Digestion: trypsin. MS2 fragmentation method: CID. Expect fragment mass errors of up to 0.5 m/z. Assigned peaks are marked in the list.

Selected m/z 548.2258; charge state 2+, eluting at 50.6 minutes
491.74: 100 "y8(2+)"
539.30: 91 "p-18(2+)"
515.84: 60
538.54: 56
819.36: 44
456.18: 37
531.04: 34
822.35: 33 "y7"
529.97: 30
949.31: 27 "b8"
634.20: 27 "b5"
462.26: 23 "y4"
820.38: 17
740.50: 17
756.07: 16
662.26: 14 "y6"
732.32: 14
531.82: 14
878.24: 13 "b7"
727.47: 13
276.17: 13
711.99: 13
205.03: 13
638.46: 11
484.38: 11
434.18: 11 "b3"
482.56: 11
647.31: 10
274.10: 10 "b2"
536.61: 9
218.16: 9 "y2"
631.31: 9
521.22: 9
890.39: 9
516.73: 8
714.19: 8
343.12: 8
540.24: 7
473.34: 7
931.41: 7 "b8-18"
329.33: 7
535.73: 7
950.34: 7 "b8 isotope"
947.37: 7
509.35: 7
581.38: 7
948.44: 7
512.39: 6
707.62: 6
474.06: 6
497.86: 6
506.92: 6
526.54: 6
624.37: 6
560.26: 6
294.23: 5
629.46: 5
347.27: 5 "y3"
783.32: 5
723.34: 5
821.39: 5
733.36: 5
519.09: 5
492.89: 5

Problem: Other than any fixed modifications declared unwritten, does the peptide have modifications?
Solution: Yes, it bears acetylation on the N-terminus, carbamidomethylation on C2 and carbamidomethylation on C3.

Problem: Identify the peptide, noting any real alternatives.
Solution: (+42.01)-AC(+57.02)C(+57.02)LSDEAK (0.99)

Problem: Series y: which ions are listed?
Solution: y2, y3, y4, y6, y7 and y8.

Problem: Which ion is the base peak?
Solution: m/z 491.74, ion y8(2+), the last 8 residues (CCLSDEAK), charge 2+.